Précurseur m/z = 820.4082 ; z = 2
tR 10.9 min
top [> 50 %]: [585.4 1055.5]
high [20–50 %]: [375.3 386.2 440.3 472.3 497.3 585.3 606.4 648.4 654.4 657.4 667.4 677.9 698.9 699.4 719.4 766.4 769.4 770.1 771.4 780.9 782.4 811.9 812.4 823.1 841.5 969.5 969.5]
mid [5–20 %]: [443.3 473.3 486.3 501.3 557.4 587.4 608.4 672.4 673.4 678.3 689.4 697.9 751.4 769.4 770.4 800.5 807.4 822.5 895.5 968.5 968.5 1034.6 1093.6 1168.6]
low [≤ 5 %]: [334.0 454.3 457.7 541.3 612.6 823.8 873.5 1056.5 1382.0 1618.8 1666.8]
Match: VADK(+58.01)ISQAYSSGEVK
Chance of being right: 75%
Fragment ions: 375.3 [y3+] | 454.3 [b4-H2O+] | 472.3 [b4+] | 473.3 [b4+ iso1] | 501.3 [y5-H2O+] | 557.4 [a5+] | 585.4 [b5+] | 606.4 [y6+] | 654.4 [b6-H2O+] | 672.4 [b6+] | 677.9 [y12++] | 697.9 [b13++] | 751.4 [y7-H2O+] | 769.4 [y7+] | 782.4 [b7-H2O+] | 800.5 [b7+] | 822.5 [y8-H2O+] | 968.5 [y9+] | 1034.6 [b9+] | 1055.5 [y10+] | 1056.5 [y10+ iso1] | 1093.6 [a10+] | 1168.6 [y11+]

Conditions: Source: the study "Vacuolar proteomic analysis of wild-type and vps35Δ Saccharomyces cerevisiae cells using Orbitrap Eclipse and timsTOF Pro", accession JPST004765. Taxonomy: Saccharomyces cerevisiae. Vacuoles isolated from stationary-phase yeast cells; label-free LC-MS/MS acquired on Orbitrap Eclipse and timsTOF Pro for cross-validation. The sample: strain: BY4741; material: isolated vacuoles; genotype: vps35 deletion; time: stationary phase. Protein digestion was performed with trypsin. The fragment scans are low resolution (about ±0.5 m/z).